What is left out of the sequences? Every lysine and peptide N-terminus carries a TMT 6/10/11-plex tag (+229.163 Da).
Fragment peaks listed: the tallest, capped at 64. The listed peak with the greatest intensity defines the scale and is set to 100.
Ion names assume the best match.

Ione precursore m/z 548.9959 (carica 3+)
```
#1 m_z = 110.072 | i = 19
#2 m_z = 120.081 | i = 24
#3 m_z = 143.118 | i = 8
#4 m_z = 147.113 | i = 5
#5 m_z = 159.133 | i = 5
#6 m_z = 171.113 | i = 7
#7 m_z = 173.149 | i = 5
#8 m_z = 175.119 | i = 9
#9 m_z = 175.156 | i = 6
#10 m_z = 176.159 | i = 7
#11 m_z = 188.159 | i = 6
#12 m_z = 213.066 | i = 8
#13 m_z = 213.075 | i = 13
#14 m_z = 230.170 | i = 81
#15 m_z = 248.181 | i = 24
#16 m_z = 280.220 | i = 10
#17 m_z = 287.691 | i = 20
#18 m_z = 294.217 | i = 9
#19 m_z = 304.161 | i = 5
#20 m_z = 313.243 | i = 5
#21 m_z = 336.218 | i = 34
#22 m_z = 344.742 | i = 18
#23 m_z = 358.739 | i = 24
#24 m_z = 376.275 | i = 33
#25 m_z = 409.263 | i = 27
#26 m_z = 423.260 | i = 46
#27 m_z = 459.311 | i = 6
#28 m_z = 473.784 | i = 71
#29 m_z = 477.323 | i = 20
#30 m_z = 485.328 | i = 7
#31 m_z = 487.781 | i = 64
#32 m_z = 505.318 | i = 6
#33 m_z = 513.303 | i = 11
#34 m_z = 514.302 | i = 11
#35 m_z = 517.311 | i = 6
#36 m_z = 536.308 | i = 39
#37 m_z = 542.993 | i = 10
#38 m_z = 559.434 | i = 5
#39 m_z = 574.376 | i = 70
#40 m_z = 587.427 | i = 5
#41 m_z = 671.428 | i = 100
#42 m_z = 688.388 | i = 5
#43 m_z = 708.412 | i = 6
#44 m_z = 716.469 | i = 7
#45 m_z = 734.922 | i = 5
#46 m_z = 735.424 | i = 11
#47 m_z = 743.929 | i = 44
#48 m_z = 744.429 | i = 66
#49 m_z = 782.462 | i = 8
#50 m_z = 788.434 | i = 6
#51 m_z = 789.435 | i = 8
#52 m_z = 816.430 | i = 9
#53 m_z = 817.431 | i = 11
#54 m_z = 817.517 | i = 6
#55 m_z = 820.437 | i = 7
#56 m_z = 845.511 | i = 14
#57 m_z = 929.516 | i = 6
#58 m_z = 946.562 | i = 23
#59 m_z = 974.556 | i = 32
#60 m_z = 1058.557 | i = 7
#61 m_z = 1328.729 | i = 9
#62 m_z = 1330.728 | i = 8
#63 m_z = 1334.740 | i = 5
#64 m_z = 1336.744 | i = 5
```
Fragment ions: 376.275 = y1; 477.323 = y2; 574.376 = y3; 287.691 = y3^2; 671.428 = y4; 336.218 = y4^2; 929.516 = y6; 1058.557 = y7; 587.427 = b1; 294.217 = b1^2; 716.469 = b2; 358.739 = b2^2; 845.511 = b3; 423.260 = b3^2; 974.556 = b4; 487.781 = b4^2; 536.308 = b5^2; 459.311 = y2-18; 782.462 = y5-18; 559.434 = a1; 817.517 = a3; 946.562 = a4; 542.993 = parent-18^3; 230.170 = intact tag
Suggested sequence: KEEEPPTK (very strong, 99%)
Mods: only the fixed ones
Matched intensity: 56%
Bonds covered: 7 of 7
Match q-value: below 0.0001
Source protein: Titin (TTN, A0A5F5PKC5)

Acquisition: Organism of origin: Equus caballus. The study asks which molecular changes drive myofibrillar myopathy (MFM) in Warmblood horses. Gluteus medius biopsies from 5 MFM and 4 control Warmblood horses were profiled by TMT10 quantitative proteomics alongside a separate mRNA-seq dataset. Sample conditions: strain: Warmblood; material: gluteus medius muscle; mixed groups: myofibrillar myopathy and control horses in one TMT10 set; extract: RIPA buffer protein extract, tryptic peptides. Digestion was done with trypsin. Source instrument: Q Exactive HF.